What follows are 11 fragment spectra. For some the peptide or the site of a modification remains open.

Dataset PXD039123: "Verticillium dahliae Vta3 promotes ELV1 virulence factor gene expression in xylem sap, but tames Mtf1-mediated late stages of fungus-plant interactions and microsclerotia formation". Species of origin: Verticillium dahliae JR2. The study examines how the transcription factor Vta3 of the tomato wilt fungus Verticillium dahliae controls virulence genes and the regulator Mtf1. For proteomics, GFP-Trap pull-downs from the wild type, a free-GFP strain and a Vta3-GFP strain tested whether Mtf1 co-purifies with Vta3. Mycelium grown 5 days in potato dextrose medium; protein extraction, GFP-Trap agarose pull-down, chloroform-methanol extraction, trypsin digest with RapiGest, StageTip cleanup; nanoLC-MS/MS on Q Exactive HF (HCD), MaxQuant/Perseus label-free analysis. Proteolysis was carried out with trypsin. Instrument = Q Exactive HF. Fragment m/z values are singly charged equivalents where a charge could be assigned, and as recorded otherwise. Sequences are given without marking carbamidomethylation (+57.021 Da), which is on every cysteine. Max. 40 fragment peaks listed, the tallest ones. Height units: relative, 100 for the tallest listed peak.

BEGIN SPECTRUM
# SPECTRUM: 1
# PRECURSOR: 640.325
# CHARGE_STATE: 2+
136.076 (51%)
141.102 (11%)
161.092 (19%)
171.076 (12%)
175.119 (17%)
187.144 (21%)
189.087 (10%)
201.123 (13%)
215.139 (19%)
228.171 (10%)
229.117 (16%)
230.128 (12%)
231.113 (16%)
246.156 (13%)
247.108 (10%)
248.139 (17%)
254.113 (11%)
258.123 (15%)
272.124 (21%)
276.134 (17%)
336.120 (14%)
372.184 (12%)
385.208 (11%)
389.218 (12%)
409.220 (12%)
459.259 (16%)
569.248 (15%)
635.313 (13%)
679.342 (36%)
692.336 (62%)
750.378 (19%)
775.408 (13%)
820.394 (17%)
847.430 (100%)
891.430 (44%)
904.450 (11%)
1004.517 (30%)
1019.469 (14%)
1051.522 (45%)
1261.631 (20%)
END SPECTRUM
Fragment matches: 175.119 [y1] | 246.156 [y2] | 635.313 [y5] | 692.336 [y6] | 820.394 [y7] | 891.430 [y8] | 1004.517 [y9] | 276.134 [b2] | 389.218 [b3] | 258.123 [b2-H2O] | 248.139 [a2] | 136.076 [imm(Y)]
Putative IDs:
1) QFIAQGPYEAR, confident, 99%
PTMs: none
Bonds covered: 7 of 10
Protein match: Vacuolar proton pump subunit B (BJF96_g7959, A0A2J8ER40)

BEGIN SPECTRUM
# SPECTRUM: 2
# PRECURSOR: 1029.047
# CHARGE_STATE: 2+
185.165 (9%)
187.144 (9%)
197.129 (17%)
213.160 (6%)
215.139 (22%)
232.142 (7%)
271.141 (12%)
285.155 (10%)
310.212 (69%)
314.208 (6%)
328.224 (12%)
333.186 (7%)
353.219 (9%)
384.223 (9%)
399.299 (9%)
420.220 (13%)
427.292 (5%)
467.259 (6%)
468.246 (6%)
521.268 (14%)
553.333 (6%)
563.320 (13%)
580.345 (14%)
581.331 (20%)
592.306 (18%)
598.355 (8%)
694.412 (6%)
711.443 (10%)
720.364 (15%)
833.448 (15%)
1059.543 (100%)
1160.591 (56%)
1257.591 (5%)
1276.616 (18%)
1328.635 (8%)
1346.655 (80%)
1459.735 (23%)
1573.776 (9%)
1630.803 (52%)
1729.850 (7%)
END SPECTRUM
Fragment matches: 232.142 [y2] | 333.186 [y3] | 420.220 [y4] | 521.268 [y5] | 592.306 [y6] | 720.364 [y7] | 833.448 [y8] | 1059.543 [y10] | 1160.591 [y11] | 1346.655 [y13] | 1459.735 [y14] | 1573.776 [y15] | 1630.803 [y16] | 215.139 [b2] | 328.224 [b3] | 427.292 [b4] | 598.355 [b6] | 711.443 [b7] | 1328.635 [y13-H2O] | 197.129 [b2-H2O] | 310.212 [b3-H2O] | 580.345 [b6-H2O] | 581.331 [b6-NH3] | 694.412 [b7-NH3] | 187.144 [a2] | 399.299 [a4] | 185.165 [int. IV-CO] | 213.160 [int. IV] | 271.141 [int. VGN] | 285.155 [int. GNL] | 314.208 [int. TIV] | 384.223 [int. IVGN] | 468.246 [int. PELQ]
Putative IDs:
1) ITIVGNLADTPELQATSTGR, confident, 99%
PTMs: none
Bonds covered: 15 of 19
Protein match: Single-stranded DNA-binding protein (BJF96_g4589, A0A2J8DKV1)

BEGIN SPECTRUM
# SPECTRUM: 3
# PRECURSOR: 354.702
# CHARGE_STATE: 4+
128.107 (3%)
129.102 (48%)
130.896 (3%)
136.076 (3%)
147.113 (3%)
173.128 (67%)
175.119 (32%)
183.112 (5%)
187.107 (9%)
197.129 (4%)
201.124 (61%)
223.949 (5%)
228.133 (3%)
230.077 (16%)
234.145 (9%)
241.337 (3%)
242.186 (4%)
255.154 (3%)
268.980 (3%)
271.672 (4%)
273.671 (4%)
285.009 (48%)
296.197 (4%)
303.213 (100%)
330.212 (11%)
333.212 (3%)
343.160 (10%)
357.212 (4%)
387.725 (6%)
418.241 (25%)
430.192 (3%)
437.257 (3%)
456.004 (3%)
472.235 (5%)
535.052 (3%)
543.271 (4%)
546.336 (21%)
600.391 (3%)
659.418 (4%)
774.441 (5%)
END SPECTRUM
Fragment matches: 175.119 [y1] | 303.213 [y2] | 418.241 [y3] | 546.336 [y4] | 273.671 [y4²⁺] | 659.418 [y5] | 330.212 [y5²⁺] | 774.441 [y6] | 387.725 [y6²⁺] | 437.257 [y7²⁺] | 201.124 [b2] | 543.271 [b5] | 183.112 [b2-H2O] | 296.197 [b3-H2O] | 173.128 [a2] | 228.133 [int. IN] | 230.077 [int. ND] | 242.186 [int. LK] | 343.160 [int. IND] | 357.212 [int. DLK] | 430.192 [int. SIND]
Putative IDs:
1) LSINDVDLKDKR, confident, 99%
PTMs: none
Bonds covered: 8 of 11

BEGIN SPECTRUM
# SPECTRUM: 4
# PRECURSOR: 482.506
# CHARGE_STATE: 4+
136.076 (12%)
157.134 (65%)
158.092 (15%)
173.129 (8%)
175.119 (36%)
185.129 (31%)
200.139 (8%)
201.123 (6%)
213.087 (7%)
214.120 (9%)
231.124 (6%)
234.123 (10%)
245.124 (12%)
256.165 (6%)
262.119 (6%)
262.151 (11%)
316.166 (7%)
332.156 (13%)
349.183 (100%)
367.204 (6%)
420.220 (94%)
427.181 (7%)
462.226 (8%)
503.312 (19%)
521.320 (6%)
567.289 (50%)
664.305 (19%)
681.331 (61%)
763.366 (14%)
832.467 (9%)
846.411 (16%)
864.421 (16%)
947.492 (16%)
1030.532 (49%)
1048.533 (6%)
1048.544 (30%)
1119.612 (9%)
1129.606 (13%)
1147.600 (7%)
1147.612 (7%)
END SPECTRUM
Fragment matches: 175.119 [y1] | 262.151 [y2] | 349.183 [y3] | 420.220 [y4] | 567.289 [y5] | 681.331 [y6] | 185.129 [b2] | 256.165 [b3] | 521.320 [b5] | 367.204 [b7²⁺] | 832.467 [b8] | 947.492 [b9] | 1048.544 [b10] | 1147.612 [b11] | 158.092 [y1-NH3] | 245.124 [y2-NH3] | 332.156 [y3-NH3] | 664.305 [y6-NH3] | 763.366 [y7-NH3] | 503.312 [b5-H2O] | 1030.532 [b10-H2O] | 1129.606 [b11-H2O] | 157.134 [a2] | 1119.612 [a11] | 173.129 [int. TV-CO] | 200.139 [int. AK] | 201.123 [int. TV] | 213.087 [int. PD] | 214.120 [int. VN] | 234.123 [int. NF-CO] | 262.119 [int. NF] | 427.181 [int. PDVD]
Putative IDs:
1) AIAKHPDVDTVVNFASSR, confident, 99%
PTMs: none
Bonds covered: 14 of 17
Protein match: ATP citrate synthase (BJF96_g365, A0A2J8D2Y1)

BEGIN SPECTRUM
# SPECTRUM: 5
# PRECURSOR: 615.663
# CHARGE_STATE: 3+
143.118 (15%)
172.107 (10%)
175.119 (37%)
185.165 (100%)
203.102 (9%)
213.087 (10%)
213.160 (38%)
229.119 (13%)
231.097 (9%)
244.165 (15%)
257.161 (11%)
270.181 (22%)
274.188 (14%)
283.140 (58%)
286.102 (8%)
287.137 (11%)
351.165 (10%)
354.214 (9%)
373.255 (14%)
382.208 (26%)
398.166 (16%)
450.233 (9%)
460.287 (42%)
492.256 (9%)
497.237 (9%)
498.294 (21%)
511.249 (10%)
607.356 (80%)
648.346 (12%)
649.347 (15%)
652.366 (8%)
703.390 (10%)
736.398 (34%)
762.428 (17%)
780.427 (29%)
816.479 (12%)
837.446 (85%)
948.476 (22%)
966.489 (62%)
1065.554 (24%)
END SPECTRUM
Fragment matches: 175.119 [y1] | 274.188 [y2] | 373.255 [y3] | 460.287 [y4] | 607.356 [y5] | 736.398 [y6] | 837.446 [y7] | 966.489 [y8] | 1065.554 [y9] | 213.160 [b2] | 270.181 [b3] | 498.294 [b5] | 652.366 [b7] | 780.427 [b8] | 257.161 [y2-NH3] | 948.476 [y8-H2O] | 185.165 [a2] | 203.102 [int. ET-CO] | 213.087 [int. DP] | 229.119 [int. ID] | 231.097 [int. ET] | 283.140 [int. PGQ] | 382.208 [int. PGQV] | 398.166 [int. DPGQ] | 511.249 [int. PGQVE]
Putative IDs:
1) VIGIDPGQVETEFSVVR, confident, 99%
PTMs: none
Bonds covered: 13 of 16

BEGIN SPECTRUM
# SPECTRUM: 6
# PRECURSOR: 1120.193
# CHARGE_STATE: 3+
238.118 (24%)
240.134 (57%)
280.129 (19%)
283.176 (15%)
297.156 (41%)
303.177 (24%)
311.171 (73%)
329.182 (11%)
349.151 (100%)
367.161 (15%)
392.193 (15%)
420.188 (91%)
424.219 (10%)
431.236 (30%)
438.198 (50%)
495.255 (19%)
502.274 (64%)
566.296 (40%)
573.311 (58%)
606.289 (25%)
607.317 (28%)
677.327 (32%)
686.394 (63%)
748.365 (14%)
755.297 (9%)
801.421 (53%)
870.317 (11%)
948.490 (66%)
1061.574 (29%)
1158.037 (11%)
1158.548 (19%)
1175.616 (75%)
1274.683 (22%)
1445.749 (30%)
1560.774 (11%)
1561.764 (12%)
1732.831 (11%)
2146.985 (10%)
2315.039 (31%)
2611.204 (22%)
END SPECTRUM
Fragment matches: 303.177 [y2] | 431.236 [y3] | 502.274 [y4] | 573.311 [y5] | 686.394 [y6] | 801.421 [y7] | 948.490 [y8] | 1061.574 [y9] | 1175.616 [y10] | 1274.683 [y11] | 1445.749 [y13] | 1560.774 [y14] | 1732.831 [y16] | 2146.985 [y21] | 1158.037 [y23²⁺] | 2611.204 [y26] | 280.129 [b3] | 367.161 [b4] | 438.198 [b5] | 606.289 [b7] | 677.327 [b8] | 748.365 [b9] | 349.151 [b4-H2O] | 420.188 [b5-H2O] | 240.134 [int. APA] | 297.156 [int. PAQ] | 311.171 [int. APAA] | 424.219 [int. PSAPA] | 495.255 [int. PSAPAA] | 1158.548 [y23²⁺ iso1]
Putative IDs:
1) [Gln->pyro-Glu]-QAPSAPAAAPAQPAGGDNAGDDGNVNLFDLAAQQR, confident, 99%
PTMs: cyclisation to pyroglutamate on the N-terminus
Bonds covered: 21 of 34

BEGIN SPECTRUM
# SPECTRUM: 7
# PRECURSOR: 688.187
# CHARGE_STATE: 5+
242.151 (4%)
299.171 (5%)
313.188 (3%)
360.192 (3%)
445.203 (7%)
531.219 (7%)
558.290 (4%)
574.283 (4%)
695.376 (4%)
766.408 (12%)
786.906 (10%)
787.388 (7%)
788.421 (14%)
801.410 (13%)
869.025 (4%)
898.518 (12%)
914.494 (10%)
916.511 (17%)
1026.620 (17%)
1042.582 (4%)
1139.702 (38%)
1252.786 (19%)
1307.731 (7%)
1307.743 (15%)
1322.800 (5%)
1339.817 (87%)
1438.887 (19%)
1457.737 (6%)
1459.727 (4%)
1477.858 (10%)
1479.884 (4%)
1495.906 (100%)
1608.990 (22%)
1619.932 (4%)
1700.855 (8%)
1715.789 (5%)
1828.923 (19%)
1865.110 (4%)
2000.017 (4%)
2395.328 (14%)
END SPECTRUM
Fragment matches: 898.518 [y8] | 1026.620 [y9] | 1139.702 [y10] | 1252.786 [y11] | 1339.817 [y12] | 1438.887 [y13] | 1495.906 [y14] | 1608.990 [y15] | 869.025 [y16²⁺] | 1865.110 [y17] | 2395.328 [y22] | 445.203 [b5] | 558.290 [b6] | 801.410 [b8] | 914.494 [b9] | 1042.582 [b10] | 786.906 [b15²⁺] | 1700.855 [b16] | 1828.923 [b17] | 1322.800 [y12-NH3] | 242.151 [int. QL] | 299.171 [int. NAL] | 531.219 [int. PGNFD]
Putative IDs:
1) ASTNALKDLKPGNFDQQLGVSIIKNAITRPAR, probable, 90%
PTMs: none
Bonds covered: 15 of 31

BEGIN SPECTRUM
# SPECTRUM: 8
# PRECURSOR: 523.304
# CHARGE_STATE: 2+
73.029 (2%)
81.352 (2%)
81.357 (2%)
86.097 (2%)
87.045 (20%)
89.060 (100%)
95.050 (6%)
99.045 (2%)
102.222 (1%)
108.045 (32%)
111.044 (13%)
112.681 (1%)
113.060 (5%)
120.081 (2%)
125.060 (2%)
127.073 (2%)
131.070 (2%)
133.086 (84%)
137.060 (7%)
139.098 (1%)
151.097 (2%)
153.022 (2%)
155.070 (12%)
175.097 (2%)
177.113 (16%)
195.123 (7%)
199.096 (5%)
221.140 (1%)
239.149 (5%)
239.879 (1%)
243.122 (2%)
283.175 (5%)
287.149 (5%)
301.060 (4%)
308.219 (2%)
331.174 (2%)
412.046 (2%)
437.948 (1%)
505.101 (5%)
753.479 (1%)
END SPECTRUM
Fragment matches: no ion series assigned
Putative IDs: unknown

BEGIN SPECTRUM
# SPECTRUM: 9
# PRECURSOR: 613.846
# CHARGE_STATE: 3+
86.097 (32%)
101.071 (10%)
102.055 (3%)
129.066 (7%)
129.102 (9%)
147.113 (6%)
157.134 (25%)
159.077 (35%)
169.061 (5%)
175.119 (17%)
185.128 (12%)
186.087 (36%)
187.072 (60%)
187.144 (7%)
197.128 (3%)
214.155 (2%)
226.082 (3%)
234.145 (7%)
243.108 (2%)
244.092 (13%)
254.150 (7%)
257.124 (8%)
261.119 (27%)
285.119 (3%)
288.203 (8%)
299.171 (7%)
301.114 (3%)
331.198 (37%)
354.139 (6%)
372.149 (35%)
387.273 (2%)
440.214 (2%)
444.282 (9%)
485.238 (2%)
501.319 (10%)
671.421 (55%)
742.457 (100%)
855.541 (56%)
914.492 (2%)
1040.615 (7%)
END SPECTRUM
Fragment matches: no ion series assigned
Putative IDs: no confident match

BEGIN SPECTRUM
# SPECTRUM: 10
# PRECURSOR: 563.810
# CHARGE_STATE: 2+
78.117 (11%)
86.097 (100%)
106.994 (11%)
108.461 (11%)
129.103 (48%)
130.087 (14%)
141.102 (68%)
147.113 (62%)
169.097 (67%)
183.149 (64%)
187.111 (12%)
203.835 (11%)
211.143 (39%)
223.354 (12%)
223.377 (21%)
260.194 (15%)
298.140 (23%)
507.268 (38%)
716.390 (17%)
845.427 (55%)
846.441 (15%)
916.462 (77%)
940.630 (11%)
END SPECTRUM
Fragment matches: 147.113 [y1] | 260.194 [y2] | 716.390 [y7] | 845.427 [y8] | 916.462 [y9] | 507.268 [y10²⁺] | 211.143 [b2] | 129.103 [y1-H2O] | 130.087 [y1-NH3] | 183.149 [a2] | 141.102 [int. PA-CO] | 169.097 [int. PA] | 298.140 [int. PAE] | 86.097 [imm(L/I)]
Putative IDs:
1) LPAEENAAALK, probable, 95%
PTMs: none
Bonds covered: 6 of 10
Protein match: L-arabinitol 4-dehydrogenase (BJF96_g8666, A0A2J8BTK9)

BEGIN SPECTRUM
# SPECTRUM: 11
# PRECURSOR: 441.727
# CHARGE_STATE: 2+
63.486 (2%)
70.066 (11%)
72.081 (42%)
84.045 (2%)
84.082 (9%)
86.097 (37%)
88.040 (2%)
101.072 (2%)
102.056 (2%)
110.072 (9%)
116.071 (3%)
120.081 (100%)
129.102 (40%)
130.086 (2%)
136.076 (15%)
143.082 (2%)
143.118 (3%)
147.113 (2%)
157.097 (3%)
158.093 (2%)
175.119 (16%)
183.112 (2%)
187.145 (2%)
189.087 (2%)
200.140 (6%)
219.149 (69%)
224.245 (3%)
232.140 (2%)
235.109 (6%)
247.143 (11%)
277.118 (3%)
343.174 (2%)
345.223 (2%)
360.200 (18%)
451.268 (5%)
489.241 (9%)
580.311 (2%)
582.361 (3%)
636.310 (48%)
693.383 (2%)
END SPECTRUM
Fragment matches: 175.119 [y1] | 360.200 [y3] | 489.241 [y4] | 636.310 [y5] | 247.143 [b2] | 158.093 [y1-NH3] | 343.174 [y3-NH3] | 219.149 [a2] | 277.118 [int. FE] | 72.081 [imm(V)] | 84.045 [imm(E-H2O)] | 101.072 [imm(Q)] | 102.056 [imm(E)] | 120.081 [imm(F)]
Putative IDs:
1) FVFEGQR, possible, 55%